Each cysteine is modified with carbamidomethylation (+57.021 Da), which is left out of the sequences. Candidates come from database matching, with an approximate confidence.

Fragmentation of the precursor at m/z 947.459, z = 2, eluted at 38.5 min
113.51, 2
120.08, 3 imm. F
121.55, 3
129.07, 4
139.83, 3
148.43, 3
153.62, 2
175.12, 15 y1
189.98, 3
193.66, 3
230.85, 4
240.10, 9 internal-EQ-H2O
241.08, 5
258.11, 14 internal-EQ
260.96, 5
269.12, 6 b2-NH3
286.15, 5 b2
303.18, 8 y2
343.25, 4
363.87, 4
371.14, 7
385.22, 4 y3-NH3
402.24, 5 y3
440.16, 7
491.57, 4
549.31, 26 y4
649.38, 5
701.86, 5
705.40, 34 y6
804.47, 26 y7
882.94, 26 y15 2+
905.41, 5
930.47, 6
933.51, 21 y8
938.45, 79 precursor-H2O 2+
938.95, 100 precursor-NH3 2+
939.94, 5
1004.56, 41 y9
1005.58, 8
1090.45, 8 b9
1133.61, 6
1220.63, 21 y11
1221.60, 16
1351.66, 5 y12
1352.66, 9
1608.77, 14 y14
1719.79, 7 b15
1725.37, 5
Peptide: EREQMSEAEVGVFVQR
Reliability: 99%
PTMs: none
Elemental formula: C79H128N24O28S
Matched intensity: 78%
Cleavages seen: 12 of 15
Taxon: Homo sapiens
Precursor neutral mass: 1892.903 Da
Order taken from the database: E3-Q4, S6-E7, G11-V12

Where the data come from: The sample under study is from Homo sapiens. Peptides were produced with trypsin as the protease. Ion dissociation was performed by HCD.